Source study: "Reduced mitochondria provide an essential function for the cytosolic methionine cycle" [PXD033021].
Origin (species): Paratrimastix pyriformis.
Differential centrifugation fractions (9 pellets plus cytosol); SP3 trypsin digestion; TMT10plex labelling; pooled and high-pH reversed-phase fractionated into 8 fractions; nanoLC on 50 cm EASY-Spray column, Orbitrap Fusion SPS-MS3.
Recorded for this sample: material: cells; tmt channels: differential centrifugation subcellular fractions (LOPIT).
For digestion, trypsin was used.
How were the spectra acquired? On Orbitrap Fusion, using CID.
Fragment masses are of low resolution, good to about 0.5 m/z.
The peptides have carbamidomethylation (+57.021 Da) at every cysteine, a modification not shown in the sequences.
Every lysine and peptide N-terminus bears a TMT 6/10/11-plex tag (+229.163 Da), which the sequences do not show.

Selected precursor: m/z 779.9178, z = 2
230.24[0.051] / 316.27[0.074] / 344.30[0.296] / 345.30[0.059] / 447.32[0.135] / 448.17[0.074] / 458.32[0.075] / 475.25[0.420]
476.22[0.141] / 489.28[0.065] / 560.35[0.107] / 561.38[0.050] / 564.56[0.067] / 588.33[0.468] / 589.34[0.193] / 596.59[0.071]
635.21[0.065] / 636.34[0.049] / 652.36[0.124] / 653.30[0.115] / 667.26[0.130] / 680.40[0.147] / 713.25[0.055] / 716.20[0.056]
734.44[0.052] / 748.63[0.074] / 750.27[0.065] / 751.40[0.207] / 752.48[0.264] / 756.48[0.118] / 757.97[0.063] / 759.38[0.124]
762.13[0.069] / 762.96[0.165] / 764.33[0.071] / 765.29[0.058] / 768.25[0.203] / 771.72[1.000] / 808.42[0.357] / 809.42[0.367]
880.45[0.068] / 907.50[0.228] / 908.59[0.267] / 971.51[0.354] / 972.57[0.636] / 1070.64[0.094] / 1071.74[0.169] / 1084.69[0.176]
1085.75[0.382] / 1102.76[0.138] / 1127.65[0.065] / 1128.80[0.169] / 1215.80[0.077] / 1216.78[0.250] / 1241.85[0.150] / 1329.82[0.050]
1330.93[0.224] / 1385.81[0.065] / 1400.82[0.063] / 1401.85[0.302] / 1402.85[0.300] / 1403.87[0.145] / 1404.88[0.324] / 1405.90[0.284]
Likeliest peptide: NMIYGVYGLGSR (prob. 0.99)
Modified residues: only the fixed ones | Monoisotopic mass: 1557.8176 Da | Matched intensity: 40% | Bond coverage: 6 of 11 | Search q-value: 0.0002 | Source protein: Fatty acyl-CoA synthetase A (PAPYR_5123, A0ABQ8UKW5) | Residues: 232-243
What each peak is: parent-NH3^2 at 771.72 | b3 at 588.33 | b2 at 475.25 | y8 or b5 at 808.42 | y9 at 971.51 | b1 at 344.30 | b6 at 907.50 | b4 or y7 at 751.40 | b3 13C at 589.34 | y10 at 1084.69 | b2 13C at 476.22 | a2 at 447.32 | y6 at 652.36 | a3 at 560.35 | b7 at 1070.64 | b2-NH3 at 458.32 | a1 at 316.27 | y5 at 489.28 | b8 at 1127.65